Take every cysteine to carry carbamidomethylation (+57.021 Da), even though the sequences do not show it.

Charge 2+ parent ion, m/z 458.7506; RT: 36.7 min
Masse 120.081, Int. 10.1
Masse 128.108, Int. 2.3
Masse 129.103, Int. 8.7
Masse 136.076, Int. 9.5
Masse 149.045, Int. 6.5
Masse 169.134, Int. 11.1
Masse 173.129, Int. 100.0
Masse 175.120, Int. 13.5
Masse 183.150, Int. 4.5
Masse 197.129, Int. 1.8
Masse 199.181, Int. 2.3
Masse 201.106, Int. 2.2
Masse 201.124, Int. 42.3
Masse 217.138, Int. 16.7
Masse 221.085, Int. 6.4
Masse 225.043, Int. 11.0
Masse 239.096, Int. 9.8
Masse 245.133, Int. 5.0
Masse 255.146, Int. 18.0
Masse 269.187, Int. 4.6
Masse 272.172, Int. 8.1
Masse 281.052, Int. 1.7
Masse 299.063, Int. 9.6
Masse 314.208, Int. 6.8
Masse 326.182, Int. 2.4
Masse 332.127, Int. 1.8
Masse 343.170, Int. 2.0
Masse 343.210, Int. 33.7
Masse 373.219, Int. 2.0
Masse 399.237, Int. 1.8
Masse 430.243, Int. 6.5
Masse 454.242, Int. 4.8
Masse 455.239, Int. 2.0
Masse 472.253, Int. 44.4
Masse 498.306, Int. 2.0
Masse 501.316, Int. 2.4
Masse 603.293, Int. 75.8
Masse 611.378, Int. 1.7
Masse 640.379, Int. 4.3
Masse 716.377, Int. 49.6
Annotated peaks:
ion	m/z
y1	175.120
y2	272.172
y3	343.210
y4	472.253
y5	603.293
y6	716.377
b2	201.124
b3	314.208
y2-17	255.146
y3-17	326.182
y4-18	454.242
a2	173.129
int. IM-28	217.138
int. IM	245.133
int. MEA	332.127
Possible identities:
1) SLIMEAPR (99%)
Formula: C39H69N11O12S
Calculated monoisotopic mass: 915.4848 Da
Precursor error: +2.0 ppm
Bond coverage: 6 of 7
Protein match: Zeta-sarcoglycan (SGCZ, Q96LD1)
Residues: 201-208
Protein's organism: Homo sapiens
Stretches of unproven order: S1-L2

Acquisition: Species of origin: Homo sapiens. The proteins had been digested by trypsin. The technique used to fragment the peptides was HCD.